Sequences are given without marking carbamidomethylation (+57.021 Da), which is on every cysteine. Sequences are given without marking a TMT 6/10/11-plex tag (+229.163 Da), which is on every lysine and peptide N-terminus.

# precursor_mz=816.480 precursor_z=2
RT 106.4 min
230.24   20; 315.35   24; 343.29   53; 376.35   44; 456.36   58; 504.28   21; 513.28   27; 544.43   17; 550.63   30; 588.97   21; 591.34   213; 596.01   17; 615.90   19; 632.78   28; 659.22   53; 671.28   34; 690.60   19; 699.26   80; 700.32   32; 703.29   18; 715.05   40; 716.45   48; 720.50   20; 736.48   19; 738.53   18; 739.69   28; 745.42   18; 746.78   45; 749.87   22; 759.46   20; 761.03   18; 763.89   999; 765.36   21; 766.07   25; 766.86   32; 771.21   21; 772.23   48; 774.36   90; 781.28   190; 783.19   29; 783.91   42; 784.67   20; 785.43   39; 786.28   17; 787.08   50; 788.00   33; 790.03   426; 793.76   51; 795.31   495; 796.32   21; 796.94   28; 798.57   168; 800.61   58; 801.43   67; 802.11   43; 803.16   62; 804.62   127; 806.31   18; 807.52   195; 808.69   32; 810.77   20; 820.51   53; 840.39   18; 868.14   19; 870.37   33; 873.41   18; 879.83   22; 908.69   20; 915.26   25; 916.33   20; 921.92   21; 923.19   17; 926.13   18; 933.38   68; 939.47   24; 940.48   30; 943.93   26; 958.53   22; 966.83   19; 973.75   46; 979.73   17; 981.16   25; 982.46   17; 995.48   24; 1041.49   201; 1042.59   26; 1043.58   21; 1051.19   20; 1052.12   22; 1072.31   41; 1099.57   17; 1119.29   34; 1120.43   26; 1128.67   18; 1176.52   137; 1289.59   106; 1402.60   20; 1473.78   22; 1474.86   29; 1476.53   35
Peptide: LIGWLNDSQK - 0.99
PTMs: only the fixed ones
Theoretical neutral mass: 1630.9448 Da
Matched intensity: 22%
Bonds covered: 7 of 9
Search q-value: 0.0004
From protein: E3 ubiquitin-protein ligase listerin (Ltn1, Q6A009)
Organism: Mus musculus
Fragment matches: {"376.35": "y1", "504.28": "y2", "591.34": "y3", "933.38": "y6", "1176.52": "y8", "1289.59": "y9", "343.29": "b1", "456.36": "b2", "513.28": "b3", "699.26": "b4", "1041.49": "b7", "671.28": "a4", "807.52": "precursor-H2O^2", "700.32": "b4 iso1", "1042.59": "b7 iso1"}

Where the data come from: Sample organism: Mus musculus. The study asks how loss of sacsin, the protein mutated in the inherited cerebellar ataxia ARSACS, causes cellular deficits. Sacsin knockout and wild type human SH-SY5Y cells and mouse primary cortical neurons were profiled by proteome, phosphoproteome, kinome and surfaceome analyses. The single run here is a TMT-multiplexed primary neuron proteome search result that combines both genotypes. The enzyme used for digestion was trypsin. Fragmentation | CID. Low-resolution MS/MS; allow 0.5 m/z on fragment masses.